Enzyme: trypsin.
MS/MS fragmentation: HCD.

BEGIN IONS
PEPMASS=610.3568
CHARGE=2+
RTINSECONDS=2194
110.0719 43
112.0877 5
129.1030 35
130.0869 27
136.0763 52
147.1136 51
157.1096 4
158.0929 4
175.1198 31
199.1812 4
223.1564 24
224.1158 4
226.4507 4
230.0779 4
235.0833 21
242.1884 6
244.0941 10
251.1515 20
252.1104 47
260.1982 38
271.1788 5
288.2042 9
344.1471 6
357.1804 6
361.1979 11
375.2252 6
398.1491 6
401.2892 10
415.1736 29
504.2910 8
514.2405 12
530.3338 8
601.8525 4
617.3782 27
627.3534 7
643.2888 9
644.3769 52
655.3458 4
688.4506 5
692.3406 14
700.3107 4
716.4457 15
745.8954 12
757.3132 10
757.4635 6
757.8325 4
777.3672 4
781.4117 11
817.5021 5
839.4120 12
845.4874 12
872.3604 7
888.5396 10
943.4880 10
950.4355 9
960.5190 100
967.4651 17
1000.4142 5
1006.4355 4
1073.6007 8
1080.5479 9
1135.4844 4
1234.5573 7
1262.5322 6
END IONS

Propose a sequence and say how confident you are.
RYALLVEDLK (0.99)

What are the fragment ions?
y1 = 147.1136; y2 = 260.1982; y3 = 375.2252; b4 = 504.2910; b5 = 617.3782; b6 = 716.4457; b7 = 845.4874; b8 = 960.5190; b9 = 1073.6007; y1-H2O = 129.1030; y1-NH3 = 130.0869; y2-H2O = 242.1884; b8-NH3 = 943.4880; a6 = 688.4506; parent-NH3++ = 601.8525; int VED = 344.1471; Imm-R-NH3 = 112.0877; Imm-Y = 136.0763
Apparently also in the isolation window: HLQFPSFADR (2+), giving y1 = 175.1198; b2 = 251.1515; y6 = 692.3406; y7 = 839.4120; y8 = 967.4651; y9 = 1080.5479